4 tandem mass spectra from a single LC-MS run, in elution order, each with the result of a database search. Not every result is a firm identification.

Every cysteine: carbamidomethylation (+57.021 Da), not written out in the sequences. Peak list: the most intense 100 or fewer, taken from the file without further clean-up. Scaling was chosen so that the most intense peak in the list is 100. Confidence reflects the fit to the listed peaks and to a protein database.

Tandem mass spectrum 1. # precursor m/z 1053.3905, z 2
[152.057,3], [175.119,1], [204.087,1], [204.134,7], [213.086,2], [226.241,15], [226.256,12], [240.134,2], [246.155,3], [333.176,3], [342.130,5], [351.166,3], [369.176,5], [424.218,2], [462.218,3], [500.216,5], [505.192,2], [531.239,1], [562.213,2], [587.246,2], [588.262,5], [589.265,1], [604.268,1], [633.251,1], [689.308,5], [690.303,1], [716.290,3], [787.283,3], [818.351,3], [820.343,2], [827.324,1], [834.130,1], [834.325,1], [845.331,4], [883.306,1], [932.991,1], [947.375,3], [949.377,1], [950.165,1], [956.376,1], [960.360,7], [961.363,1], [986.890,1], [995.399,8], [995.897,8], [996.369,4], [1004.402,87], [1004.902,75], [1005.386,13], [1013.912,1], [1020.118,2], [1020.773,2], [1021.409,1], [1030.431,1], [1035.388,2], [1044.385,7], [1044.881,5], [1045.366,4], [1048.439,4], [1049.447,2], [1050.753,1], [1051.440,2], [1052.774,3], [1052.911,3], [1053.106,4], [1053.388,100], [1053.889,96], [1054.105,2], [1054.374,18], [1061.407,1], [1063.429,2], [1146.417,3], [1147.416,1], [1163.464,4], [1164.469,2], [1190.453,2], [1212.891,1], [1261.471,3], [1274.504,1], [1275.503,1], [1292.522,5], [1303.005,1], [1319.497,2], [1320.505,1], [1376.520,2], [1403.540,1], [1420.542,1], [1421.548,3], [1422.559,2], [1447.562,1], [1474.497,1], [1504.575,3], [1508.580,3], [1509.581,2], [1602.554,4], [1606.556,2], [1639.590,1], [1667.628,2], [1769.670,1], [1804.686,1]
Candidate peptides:
- [Gln->pyro-Glu]-QKEMSEEDTEETGS[Phospho]EEGK [very high, 99%]
PTMs: cyclisation to pyroglutamate on the N-terminus and phosphorylation on S14
Bonds covered: 14 of 17
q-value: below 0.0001
Fragment ions: 204.134 (y2), 240.134 (b2), 333.176 (y3), 351.166 (b3-H2O), 369.176 (b3), 462.218 (y4), 500.216 (b4), 531.239 (y5-H3PO4), 587.246 (b5), 588.262 (y6-H3PO4), 589.265 (y6-H3PO4 isotope), 689.308 (y7-H3PO4), 716.290 (b6), 787.283 (y7), 818.351 (y8-H3PO4), 827.324 (b7-H2O), 845.331 (b7), 960.360 (b8), 961.363 (b8 isotope), 1004.402 (parent-H3PO4^2), 1004.902 (parent-H3PO4^2 isotope), 1044.385 (parent-H2O^2), 1044.881 (parent-H2O^2 isotope), 1045.366 (y9), 1048.439 (y10-H3PO4), 1049.447 (y10-H3PO4 isotope), 1053.388 (parent^2), 1053.889 (parent^2 isotope), 1061.407 (b9), 1146.417 (y10), 1147.416 (y10 isotope), 1163.464 (y11-H3PO4), 1164.469 (y11-H3PO4 isotope), 1190.453 (b10), 1292.522 (y12-H3PO4), 1319.497 (b11), 1320.505 (b11 isotope), 1420.542 (b12), 1421.548 (y13-H3PO4), 1422.559 (y13-H3PO4 isotope), 1508.580 (y14-H3PO4), 1509.581 (y14-H3PO4 isotope), 1606.556 (y14), 1804.686 (b16-H3PO4)

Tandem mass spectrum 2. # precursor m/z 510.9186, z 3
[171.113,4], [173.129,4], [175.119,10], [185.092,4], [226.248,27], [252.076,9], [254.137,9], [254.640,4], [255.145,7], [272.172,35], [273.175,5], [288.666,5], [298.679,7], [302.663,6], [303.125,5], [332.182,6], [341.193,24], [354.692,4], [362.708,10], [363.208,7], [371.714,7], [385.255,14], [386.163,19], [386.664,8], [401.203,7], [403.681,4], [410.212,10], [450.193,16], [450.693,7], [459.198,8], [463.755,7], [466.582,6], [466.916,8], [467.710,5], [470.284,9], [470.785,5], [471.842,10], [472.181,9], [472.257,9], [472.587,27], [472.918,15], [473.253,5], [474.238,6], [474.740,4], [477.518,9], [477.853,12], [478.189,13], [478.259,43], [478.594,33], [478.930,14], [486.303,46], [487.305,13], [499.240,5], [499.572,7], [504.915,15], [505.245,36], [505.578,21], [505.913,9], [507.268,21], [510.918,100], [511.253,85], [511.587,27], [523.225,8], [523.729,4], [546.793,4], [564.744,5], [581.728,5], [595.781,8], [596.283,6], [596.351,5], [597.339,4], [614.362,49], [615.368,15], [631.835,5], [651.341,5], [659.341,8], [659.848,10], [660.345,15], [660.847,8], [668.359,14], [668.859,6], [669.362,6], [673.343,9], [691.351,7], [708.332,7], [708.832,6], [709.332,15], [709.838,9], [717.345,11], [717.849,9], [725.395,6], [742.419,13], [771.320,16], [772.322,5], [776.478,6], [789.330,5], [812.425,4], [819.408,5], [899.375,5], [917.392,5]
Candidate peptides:
- PSRPS[Phospho]PSQQTIPR [high, 90%]
PTMs: phosphorylation on S5
Bonds covered: 10 of 12
Fragment ions: 175.119 (y1), 185.092 (b2), 254.137 (b5-H3PO4^2), 254.640 (b5-H3PO4^2 isotope), 255.145 (y2-NH3), 272.172 (y2), 273.175 (y2 isotope), 298.679 (y5-H2O^2), 302.663 (b6-H3PO4^2), 303.125 (b5^2), 341.193 (b3), 362.708 (y6-H2O^2), 363.208 (y6-H2O^2 isotope), 371.714 (y6^2), 385.255 (y3), 386.163 (b7-H2O^2), 386.664 (b7-H2O^2 isotope), 410.212 (b8-H3PO4^2), 450.193 (b8-H2O^2), 450.693 (b8-H2O^2 isotope), 459.198 (b8^2), 463.755 (y8^2), 474.238 (b9-H3PO4^2), 474.740 (b9-H3PO4^2 isotope), 478.259 (parent-H3PO4^3), 478.594 (parent-H3PO4^3 isotope), 478.930 (parent-H3PO4^3 2nd isotope), 486.303 (y4), 487.305 (y4 isotope), 504.915 (parent-H2O^3), 505.245 (parent-NH3^3), 505.578 (parent-NH3^3 isotope), 505.913 (parent-NH3^3 2nd isotope), 507.268 (b5-H3PO4), 510.918 (parent^3), 511.253 (parent^3 isotope), 511.587 (parent^3 2nd isotope), 523.225 (b9^2), 523.729 (b9^2 isotope), 546.793 (y10-H3PO4^2), 564.744 (b10-H2O^2), 595.781 (y10^2), 596.283 (y10^2 isotope), 596.351 (y5-H2O), 597.339 (y5-NH3), 614.362 (y5), 615.368 (y5 isotope), 668.359 (y12-H3PO4^2), 668.859 (y12-H3PO4^2 isotope), 669.362 (y12-H3PO4^2 2nd isotope), 691.351 (b7-H3PO4), 717.345 (y12^2), 717.849 (y12^2 isotope), 725.395 (y6-NH3), 742.419 (y6), 771.320 (b7-H2O), 772.322 (b7-H2O isotope), 789.330 (b7), 812.425 (y7-NH3), 819.408 (b8-H3PO4), 899.375 (b8-H2O), 917.392 (b8)

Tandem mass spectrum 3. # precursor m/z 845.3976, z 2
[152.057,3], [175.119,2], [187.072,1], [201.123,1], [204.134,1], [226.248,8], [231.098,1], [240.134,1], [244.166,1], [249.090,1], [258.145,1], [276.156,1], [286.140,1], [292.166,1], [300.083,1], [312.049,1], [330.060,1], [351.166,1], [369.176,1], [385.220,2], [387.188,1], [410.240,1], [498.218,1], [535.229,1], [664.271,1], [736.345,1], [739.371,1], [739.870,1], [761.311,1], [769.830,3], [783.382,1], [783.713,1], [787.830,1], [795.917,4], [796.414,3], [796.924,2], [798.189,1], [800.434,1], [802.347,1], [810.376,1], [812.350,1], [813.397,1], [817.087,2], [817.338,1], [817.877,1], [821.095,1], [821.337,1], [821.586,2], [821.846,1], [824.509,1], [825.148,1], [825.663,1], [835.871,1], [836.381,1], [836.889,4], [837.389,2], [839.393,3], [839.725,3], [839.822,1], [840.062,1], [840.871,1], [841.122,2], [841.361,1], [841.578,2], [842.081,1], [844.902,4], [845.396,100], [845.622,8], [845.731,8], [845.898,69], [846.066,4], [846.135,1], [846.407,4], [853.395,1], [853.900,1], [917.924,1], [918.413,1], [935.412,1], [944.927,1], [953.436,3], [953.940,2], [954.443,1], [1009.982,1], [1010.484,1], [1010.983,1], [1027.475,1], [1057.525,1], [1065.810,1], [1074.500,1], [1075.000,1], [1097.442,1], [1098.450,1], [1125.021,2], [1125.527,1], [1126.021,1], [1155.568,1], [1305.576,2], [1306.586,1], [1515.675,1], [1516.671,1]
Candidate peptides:
- RIDTQVSPEEMNDR [high, 90%]
PTMs: none
Bonds covered: 5 of 13
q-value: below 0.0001
Fragment ions: 175.119 (y1), 385.220 (b3), 535.229 (y4), 664.271 (y5), 800.434 (b7), 836.889 (parent-NH3^2), 837.389 (parent-NH3^2 isotope), 845.396 (parent^2), 845.898 (parent^2 isotope), 846.407 (parent^2 2nd isotope), 1155.568 (b10), 1305.576 (y11), 1306.586 (y11 isotope), 1515.675 (b13), 1516.671 (b13 isotope)

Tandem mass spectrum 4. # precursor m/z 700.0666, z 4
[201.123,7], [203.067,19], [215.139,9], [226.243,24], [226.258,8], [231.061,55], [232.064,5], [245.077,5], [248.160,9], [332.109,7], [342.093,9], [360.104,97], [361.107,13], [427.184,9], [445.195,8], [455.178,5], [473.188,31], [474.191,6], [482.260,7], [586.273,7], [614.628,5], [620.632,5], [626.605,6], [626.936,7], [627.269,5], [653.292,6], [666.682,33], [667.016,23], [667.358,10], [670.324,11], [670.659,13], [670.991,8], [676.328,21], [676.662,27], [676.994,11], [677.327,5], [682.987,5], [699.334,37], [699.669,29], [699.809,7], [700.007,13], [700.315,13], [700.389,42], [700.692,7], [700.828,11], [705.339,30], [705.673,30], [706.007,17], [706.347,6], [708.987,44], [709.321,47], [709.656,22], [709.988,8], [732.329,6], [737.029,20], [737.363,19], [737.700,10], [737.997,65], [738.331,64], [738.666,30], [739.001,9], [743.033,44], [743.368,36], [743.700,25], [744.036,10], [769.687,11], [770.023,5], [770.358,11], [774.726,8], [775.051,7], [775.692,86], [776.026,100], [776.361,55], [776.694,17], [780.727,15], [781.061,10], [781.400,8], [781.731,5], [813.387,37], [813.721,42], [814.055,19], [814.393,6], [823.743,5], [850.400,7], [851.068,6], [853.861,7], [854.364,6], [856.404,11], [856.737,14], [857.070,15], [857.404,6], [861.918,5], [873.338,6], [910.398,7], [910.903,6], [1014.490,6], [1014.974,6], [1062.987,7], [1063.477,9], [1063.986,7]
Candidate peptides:
- DDEILSPAHLTGES[Phospho]SSDKENKSETK [very low, 30%]
- DDEILSPAHLTGESS[Phospho]SDKENKSETK [very low, 25%]
- DDEILSPAHLTGESSS[Phospho]DKENKSETK [very low, 25%]
- DDEILSPAHLTGESSSDKENKS[Phospho]ETK [very low, 10%]
Fragment ions for the leading candidate: 201.123 (LS internal), 203.067 (a2), 215.139 (LT internal), 231.061 (b2), 232.064 (b2 isotope), 245.077 (DE internal), 248.160 (y2), 332.109 (a3), 342.093 (b3-H2O), 360.104 (b3), 361.107 (b3 isotope), 445.195 (a4), 455.178 (b4-H2O), 473.188 (b4), 474.191 (b4 isotope), 482.260 (y8^2), 586.273 (b5), 708.987 (y19^3), 709.321 (y19^3 isotope), 709.656 (y19^3 2nd isotope), 709.988 (y19^3 3rd isotope), 737.997 (y20^3), 738.331 (y20^3 isotope), 738.666 (y20^3 2nd isotope), 739.001 (y20^3 3rd isotope), 770.358 (b7), 775.692 (y21^3), 776.026 (y21^3 isotope), 776.361 (y21^3 2nd isotope), 776.694 (y21^3 3rd isotope), 813.387 (y22^3), 813.721 (y22^3 isotope), 814.055 (y22^3 2nd isotope), 814.393 (y22^3 3rd isotope), 853.861 (y15^2), 854.364 (y15^2 isotope), 856.404 (y23^3), 856.737 (y23^3 isotope), 857.070 (y23^3 2nd isotope), 857.404 (y23^3 3rd isotope), 910.398 (y16^2), 910.903 (y16^2 isotope), 1062.987 (y19^2)

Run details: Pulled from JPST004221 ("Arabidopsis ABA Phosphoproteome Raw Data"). The sample comes from Arabidopsis thaliana. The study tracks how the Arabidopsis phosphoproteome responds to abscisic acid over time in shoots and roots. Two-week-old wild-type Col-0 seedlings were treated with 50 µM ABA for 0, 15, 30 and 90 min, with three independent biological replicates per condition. Experimental condition: strain: Col-0; genotype: wild type; material: shoot; treatment: abscisic acid (ABA); dose: 50 µM; time: 90 min; extract: phosphopeptide enrichment (HAMMOC). Proteolysis was carried out with trypsin. Spectra were acquired by HCD fragmentation; the instrument was Q Exactive.